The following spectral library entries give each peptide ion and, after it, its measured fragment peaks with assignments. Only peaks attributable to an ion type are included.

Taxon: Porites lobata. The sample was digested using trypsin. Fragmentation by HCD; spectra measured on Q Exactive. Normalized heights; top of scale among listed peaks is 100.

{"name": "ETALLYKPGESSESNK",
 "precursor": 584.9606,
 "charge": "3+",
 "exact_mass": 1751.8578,
 "ions": [[1062.505, 5, "y10"], [934.410, 92, "y9"], [916.401, 6, "y9-H2O"], [837.357, 6, "y8"], [761.892, 8, "y14^2+"], [726.373, 10, "y13^2+"], [669.830, 17, "y12^2+"], [651.293, 6, "y6"], [613.288, 13, "y11^2+"], [531.757, 27, "y10^2+"], [467.709, 17, "y9^2+"], [397.208, 16, "b4-H2O"], [348.188, 6, "y3"], [302.135, 8, "b3"], [298.212, 5, "int. ALL"], [284.124, 16, "b3-H2O"], [231.098, 6, "b2"], [213.087, 20, "b2-H2O"], [203.103, 9, "a2"], [147.113, 14, "y1"], [136.076, 64, "imm Y"], [130.086, 9, "y1-NH3"], [129.102, 100, "y1-H2O"]]}
Conf.: confident, 99%